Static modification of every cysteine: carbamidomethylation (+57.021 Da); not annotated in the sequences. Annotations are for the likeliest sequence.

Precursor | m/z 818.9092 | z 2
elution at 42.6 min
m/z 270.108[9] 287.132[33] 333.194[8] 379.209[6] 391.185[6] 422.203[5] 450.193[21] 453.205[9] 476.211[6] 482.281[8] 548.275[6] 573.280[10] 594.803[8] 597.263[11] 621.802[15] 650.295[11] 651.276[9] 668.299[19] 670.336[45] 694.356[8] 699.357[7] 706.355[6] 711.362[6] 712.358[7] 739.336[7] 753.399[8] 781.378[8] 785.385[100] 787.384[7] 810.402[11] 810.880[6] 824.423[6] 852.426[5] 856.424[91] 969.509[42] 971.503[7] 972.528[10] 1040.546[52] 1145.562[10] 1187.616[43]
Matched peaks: {"482.281": "y4", "785.385": "y7", "856.424": "y8", "969.509": "y9", "1040.546": "y10", "1187.616": "y11", "711.362": "y13^2", "287.132": "b3", "450.193": "b4", "597.263": "b5", "668.299": "b6", "781.378": "b7", "852.426": "b8", "270.108": "b3-NH3", "650.295": "b6-H2O", "651.276": "b6-NH3", "422.203": "a4", "824.423": "a8", "810.402": "p-NH3^2"}
Candidate peptides:
1) SQAYFALASTDGHLR (0.99)
Chemical formula: C72H109N21O23; Precursor mass error: +2.0 ppm; Matched intensity: 71%; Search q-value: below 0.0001; From protein: WD repeat-containing protein 43 (WDR43, Q15061); Protein's organism: Homo sapiens

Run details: The material is from Homo sapiens. Conditions of this sample: material: esophagogastric junction tissue. Cleavage enzyme: trypsin. Run on autoflex.